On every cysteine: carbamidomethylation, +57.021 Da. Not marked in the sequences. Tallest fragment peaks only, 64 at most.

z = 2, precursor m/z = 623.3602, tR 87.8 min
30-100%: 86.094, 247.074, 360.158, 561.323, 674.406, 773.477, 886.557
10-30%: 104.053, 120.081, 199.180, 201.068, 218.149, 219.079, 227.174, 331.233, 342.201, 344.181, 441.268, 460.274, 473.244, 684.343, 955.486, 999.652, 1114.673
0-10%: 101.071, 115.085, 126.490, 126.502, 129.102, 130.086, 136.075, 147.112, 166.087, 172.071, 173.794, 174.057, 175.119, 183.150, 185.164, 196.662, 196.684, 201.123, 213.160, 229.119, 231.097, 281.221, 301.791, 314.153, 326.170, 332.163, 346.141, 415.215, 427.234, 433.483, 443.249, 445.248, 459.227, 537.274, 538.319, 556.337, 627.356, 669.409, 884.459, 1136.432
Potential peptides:
1. MDLLVLTELAK, confident
Mods: none; Chemical formula: C56H100N12O17S; Precursor error: +0.7 ppm; Explained intensity: 83%; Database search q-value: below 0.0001; Protein's organism: Sordaria macrospora; Observed mass: 1244.706 Da; Order taken from the database: none
Peak identities: y1 +K at 147.11 | y2 +A at 218.15 | y3 +L at 331.23 | y4 +E at 460.27 | y5 +T at 561.32 | y6 +L at 674.41 | y7 +V at 773.48 | y8 +L at 886.56 | y9 +L at 999.65 | y10 +D at 1114.67 | b2 +MD at 247.07 | b3 +L at 360.16 | b4 +L at 473.24 | y1-H2O at 129.10 | y1-NH3 at 130.09 | y2-NH3 at 201.12 | y4-NH3 at 443.25 | a2 at 219.08 | a3 at 332.16 | a4 at 445.25 | int LV-CO at 185.16 | int LL-CO at 199.18 | int LV at 213.16 | int LL at 227.17 | int DL at 229.12 | int TE at 231.10 | int LTE-H2O at 326.17 | int DLL at 342.20 | int LTE at 344.18 | int TELA at 415.22 | int DLLV at 441.27 | imm. L/I at 86.09 | imm. M at 104.05

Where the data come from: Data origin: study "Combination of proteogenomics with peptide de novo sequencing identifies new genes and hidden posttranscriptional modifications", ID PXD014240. The sample material stems from Sordaria macrospora. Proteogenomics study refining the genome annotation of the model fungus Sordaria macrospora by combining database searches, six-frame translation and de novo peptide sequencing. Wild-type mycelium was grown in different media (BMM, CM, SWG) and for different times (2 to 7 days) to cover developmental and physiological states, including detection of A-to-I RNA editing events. Enzyme used for proteolysis: trypsin.